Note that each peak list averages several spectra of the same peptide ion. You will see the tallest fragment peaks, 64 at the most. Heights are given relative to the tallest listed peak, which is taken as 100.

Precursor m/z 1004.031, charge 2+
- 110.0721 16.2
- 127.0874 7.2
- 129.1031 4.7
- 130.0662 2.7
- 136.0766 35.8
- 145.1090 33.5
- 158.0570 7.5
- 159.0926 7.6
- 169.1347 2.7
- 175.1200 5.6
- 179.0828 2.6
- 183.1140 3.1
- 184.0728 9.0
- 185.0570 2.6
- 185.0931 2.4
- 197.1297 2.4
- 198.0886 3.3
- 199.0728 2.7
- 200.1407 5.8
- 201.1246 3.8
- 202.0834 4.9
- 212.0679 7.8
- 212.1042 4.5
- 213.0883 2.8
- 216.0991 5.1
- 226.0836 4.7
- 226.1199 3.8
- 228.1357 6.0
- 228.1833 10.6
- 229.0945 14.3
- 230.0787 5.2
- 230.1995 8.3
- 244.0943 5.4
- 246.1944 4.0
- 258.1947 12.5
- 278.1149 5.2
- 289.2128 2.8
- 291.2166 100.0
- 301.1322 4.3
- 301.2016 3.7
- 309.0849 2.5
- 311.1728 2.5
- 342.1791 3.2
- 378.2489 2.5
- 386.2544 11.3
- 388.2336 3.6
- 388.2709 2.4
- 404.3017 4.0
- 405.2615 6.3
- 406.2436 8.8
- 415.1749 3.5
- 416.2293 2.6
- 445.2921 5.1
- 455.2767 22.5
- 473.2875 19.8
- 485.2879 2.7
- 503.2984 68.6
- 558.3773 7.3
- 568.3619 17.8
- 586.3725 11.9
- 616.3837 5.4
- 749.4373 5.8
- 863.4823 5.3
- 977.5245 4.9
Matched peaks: 136.0766 is imm Y | 145.1090 is tag ion | 159.0926 is imm W | 183.1140 is int SL-H2O | 185.0931 is int PD-CO | 198.0886 is int QS-H2O | 200.1407 is int NI-CO | 201.1246 is int SL | 213.0883 is int PD | 216.0991 is int QS | 228.1357 is int NI | 229.0945 is int NN | 230.1995 is a1 | 258.1947 is b1 | 278.1149 is int YN | 291.2166 is y1 | 301.1322 is int NW | 342.1791 is int NNI | 386.2544 is b2 | 388.2336 is y2-H2O | 406.2436 is y2 | 415.1749 is int NNW | 445.2921 is a3 | 455.2767 is b3-H2O | 473.2875 is b3 | 485.2879 is y3-H2O | 503.2984 is y3 | 558.3773 is a4 | 568.3619 is b4-H2O | 586.3725 is b4 | 616.3837 is y4 | 749.4373 is b5 | 863.4823 is b6 | 977.5245 is b7
Top candidate: [+144.1021]-LQSLYNNWNNIPDK[+144.1021] [confident]
Modifications: an iTRAQ 4-plex tag on the N-terminus and an iTRAQ 4-plex tag on K14
Molecular formula: C85[13C]6H139N23[15N]2O26
Share of listed intensity explained: 76%
Bonds covered: 11 of 13
Stretches of unproven order: W8-N10

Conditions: The sample was obtained from Plasmodium falciparum. The data were collected using HCD fragmentation.